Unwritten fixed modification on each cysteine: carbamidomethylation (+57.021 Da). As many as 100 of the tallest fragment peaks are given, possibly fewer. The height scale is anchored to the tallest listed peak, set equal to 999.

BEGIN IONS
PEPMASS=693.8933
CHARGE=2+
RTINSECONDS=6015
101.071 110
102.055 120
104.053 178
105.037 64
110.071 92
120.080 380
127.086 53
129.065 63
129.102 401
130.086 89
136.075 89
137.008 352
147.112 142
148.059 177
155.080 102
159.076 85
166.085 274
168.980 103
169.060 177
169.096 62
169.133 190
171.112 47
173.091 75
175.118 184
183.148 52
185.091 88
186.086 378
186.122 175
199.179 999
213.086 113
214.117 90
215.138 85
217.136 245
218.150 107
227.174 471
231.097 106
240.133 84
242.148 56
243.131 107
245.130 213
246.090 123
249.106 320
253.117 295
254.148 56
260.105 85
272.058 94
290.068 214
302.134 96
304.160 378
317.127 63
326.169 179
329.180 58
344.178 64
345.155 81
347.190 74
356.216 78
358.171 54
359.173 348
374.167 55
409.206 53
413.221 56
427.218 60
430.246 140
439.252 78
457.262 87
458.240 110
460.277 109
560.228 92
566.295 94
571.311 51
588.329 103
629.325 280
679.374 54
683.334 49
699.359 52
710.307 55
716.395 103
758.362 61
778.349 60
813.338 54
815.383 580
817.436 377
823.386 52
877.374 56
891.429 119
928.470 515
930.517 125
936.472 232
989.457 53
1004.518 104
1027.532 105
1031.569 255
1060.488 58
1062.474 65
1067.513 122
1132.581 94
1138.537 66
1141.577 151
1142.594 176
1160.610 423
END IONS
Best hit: IIETLTQQLQ(+0.98)AK 99%
Molecular formula: C61H107N15O21 | Calculated monoisotopic mass: 1385.7766 Da | Backbone bonds with an ion: 10 of 11 | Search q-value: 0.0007 | Organism: Macaca mulatta
Assignments:
147.112	y1
218.150	y2
347.190	y3
460.277	y4
588.329	y5
716.395	y6
817.436	y7
930.517	y8
1031.569	y9
1160.610	y10
227.174	b2
356.216	b3
457.262	b4
129.102	y1-H2O
130.086	y1-NH3
329.180	y3-H2O
571.311	y5-NH3
699.359	y6-NH3
1142.594	y10-H2O
439.252	b4-H2O
199.179	a2
326.169	int(IET-H2O)
344.178	int(IET)
358.171	int(TQQ)
101.071	imm Q
102.055	imm E

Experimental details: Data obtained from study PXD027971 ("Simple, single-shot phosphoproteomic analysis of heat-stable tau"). Species in the dataset: Macaca mulatta and Rattus norvegicus. Experimental condition: material: dorsolateral prefrontal cortex; time: 15.5 years of age; age group: young; extract: heat-stable fraction, total lysate (unenriched). Digestion was done with trypsin. The instrument used was Q Exactive.